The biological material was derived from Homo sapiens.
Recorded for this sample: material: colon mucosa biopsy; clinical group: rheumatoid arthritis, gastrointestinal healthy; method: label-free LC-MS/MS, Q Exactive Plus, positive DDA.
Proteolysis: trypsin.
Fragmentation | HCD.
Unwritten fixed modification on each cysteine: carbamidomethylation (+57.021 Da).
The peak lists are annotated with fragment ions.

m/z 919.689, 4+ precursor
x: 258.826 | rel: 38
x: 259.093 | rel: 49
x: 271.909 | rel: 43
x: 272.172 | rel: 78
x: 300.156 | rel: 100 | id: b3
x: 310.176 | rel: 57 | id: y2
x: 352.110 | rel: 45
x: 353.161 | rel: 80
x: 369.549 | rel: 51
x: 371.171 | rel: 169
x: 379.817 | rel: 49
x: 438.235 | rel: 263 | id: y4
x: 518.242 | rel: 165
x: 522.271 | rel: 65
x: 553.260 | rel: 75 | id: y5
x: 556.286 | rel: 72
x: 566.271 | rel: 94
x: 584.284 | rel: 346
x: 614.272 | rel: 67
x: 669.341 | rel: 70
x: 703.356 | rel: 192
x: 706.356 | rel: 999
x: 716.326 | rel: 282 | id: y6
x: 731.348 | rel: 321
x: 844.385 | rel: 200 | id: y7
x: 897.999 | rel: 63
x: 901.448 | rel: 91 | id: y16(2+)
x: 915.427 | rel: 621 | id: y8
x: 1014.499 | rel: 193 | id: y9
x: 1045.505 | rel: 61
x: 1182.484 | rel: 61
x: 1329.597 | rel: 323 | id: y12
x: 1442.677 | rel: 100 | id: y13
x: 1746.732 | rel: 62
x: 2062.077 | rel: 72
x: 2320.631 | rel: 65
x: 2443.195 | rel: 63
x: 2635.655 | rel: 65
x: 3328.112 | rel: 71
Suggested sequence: DAINQGMDEELERDEKVFLLGEEVAQYDGAYK with an M+1 precursor
Reliability: 85%
Lower-ranked matches: something else [15%]
Monoisotopic mass: 3673.7094 Da
Cleavages seen: 11 of 31